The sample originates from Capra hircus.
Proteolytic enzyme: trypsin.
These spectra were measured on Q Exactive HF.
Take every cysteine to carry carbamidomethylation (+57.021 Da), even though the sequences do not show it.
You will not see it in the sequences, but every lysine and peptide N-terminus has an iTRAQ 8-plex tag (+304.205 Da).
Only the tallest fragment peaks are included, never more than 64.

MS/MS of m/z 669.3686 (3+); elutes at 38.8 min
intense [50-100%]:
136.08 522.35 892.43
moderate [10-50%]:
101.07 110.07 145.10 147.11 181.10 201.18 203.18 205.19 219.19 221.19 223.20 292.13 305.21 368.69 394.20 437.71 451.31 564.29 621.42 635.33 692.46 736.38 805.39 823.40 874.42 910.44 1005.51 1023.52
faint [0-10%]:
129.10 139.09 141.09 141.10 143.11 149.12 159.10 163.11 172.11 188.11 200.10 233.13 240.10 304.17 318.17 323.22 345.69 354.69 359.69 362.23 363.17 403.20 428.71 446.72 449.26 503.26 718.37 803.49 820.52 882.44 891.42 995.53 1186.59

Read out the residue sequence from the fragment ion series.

With m/z 669.3686 and charge 3+, the precursor has a neutral mass of 2005.084 Da.

y ions read from the C-terminal end; the starting point is water plus a proton (19.018):
y1 451.31: +432.29 = K(+304.21)
y2 522.35: +71.04 = A
y3 621.42: +99.07 = V
y4 692.46: +71.04 = A
y5 820.52: +128.06 = Q
Last y ion to whole peptide (MH+): 1185.57 = residues left unassigned

b ladder from the N-terminus, baseline proton = 1.007:
b1 362.23: +361.22 = G with the terminal +304.21
b2 449.26: +87.03 = S
b3 564.29: +115.03 = maybe D
b4 635.33: +71.04 = A
b5 736.38: +101.05 = T
b6 823.40: +87.02 = S
b7 910.44: +87.04 = S
b8 1023.52: +113.08 = L/I
b9 1186.59: +163.07 = Y

From these steps alone: GS[115.03]ATSSLYQAVAK. L stands for leucine or isoleucine, which have the same mass.

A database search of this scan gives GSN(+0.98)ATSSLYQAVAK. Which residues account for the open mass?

- N(+0.98): calculated 115.027, observed 115.03
Whole peptide: calculated 2005.094 Da, measured 2005.084.

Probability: 0.99
Ion assignments:
imm Q 101.07
imm Y 136.08
internal-QA-28 172.11
internal-QA 200.10
internal-YQ 292.13
whole tag 305.21
b1 362.23
internal-YQA 363.17
b2 449.26
y1 451.31
y2 522.35
b3 564.29
y3 621.42
b4 635.33
y4 692.46
b5-18 718.37
b5 736.38
y5-17 803.49
b6-18 805.39
y5 820.52
b6 823.40
a7 882.44
b7-18 892.43
b7 910.44
b8-18 1005.51
b8 1023.52
b9 1186.59